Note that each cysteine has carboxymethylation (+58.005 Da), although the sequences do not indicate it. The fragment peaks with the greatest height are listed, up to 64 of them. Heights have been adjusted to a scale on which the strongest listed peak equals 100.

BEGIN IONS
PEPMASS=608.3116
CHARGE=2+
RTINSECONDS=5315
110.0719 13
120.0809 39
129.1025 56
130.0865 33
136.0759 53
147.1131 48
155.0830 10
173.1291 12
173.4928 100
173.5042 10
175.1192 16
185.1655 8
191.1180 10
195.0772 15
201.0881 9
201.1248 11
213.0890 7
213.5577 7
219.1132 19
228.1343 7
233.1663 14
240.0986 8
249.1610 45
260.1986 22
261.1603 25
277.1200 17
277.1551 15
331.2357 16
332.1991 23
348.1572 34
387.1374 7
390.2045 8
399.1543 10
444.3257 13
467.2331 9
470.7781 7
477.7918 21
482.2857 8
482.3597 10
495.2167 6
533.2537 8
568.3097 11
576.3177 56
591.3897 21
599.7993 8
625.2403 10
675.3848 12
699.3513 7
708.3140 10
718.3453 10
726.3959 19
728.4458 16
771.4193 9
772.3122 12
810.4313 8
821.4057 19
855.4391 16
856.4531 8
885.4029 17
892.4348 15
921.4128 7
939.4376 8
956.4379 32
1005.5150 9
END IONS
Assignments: y1 +K 147.1131 | y2 +L 260.1986 | y3 +A 331.2357 | y4 +L 444.3257 | y5 +F 591.3897 | y6 +H 728.4458 | b3 +[-17.0265]-QM[+15.9949]Q 387.1374 | b5 +TH 625.2403 | b6 +F 772.3122 | b7 +L 885.4029 | b8 +A 956.4379 | y1-18 129.1025 | y1-17 130.0865 | y8-17^2 470.7781 | b2-64 195.0772 | b6-64 708.3140 | b8-64 892.4348 | b9-64 1005.5150 | parent-64^2 576.3177 | parent-17^2 599.7993 | int(FLA) 332.1991 | immonium H 110.0719 | immonium F 120.0809
Ranked matches:
1) [-17.0265]-QM[+15.9949]QTHFLALK [0.98]
Modifications: cyclisation to pyroglutamate on the N-terminus and oxidation on M2 | Formula: C55H86N14O15S | Calculated monoisotopic mass: 1214.6118 Da | Precursor mass error: -2.6 ppm | Bonds covered: 7 of 9 | Protein's organism: Homo sapiens | Observed mass: 1214.609 Da | Stretches of unproven order: Q1-Q3

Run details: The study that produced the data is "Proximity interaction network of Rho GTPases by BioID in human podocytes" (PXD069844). Sample: Homo sapiens. Sample details: material: immortalized podocytes, streptavidin pulldown; treatment: BioID bait Rac1; genotype: wild type. Protease: trypsin. The spectra were recorded on Orbitrap Fusion.